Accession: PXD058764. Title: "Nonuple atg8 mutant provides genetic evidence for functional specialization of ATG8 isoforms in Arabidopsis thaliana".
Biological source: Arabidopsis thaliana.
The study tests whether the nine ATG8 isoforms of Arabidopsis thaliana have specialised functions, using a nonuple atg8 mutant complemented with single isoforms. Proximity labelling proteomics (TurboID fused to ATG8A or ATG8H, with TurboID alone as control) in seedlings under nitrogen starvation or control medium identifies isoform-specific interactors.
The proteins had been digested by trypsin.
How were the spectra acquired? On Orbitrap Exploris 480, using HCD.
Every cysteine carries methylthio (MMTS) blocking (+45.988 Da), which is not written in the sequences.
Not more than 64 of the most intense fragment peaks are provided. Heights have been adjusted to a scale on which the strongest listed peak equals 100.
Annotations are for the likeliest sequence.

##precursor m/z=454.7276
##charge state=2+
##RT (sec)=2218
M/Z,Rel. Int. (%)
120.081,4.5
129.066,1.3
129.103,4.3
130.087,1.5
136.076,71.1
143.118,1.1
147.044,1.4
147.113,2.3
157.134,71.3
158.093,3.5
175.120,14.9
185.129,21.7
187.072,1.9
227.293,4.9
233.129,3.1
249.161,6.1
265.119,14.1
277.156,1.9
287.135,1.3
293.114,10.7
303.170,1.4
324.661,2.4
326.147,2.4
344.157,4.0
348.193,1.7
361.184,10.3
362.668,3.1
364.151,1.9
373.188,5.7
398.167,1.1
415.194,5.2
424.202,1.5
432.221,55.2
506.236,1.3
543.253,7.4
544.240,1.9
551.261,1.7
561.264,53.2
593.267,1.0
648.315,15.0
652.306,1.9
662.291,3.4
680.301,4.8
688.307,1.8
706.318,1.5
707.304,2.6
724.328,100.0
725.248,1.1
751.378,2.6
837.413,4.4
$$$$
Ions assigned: 175.120 (y1+ +R), 361.184 (y3+ +GE), 432.221 (y4+ +A), 561.264 (y5+ +E), 277.156 (b2+ +YL), 348.193 (b3+ +A), 158.093 (y1-NH3+), 287.135 (y2-NH3+), 344.157 (y3-NH3+), 415.194 (y4-NH3+), 543.253 (y5-H2O+), 544.240 (y5-NH3+), 249.161 (a2+), 129.066 (internal-AG), 157.134 (internal-LA-CO), 185.129 (internal-LA), 187.072 (internal-GE), 136.076 (imm. Y)
Sequence: YLAEAGER
How sure: confident, 99%
Other possibilities: nothing close
Chemical formula: C39H61N11O14
Theoretical neutral mass: 907.4399 Da
Matched intensity: 61%
Cleavages seen: 5 of 7
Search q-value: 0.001
Observed mass: 907.441 Da
Residues the ladder does not order: Y1-L2, G6-E7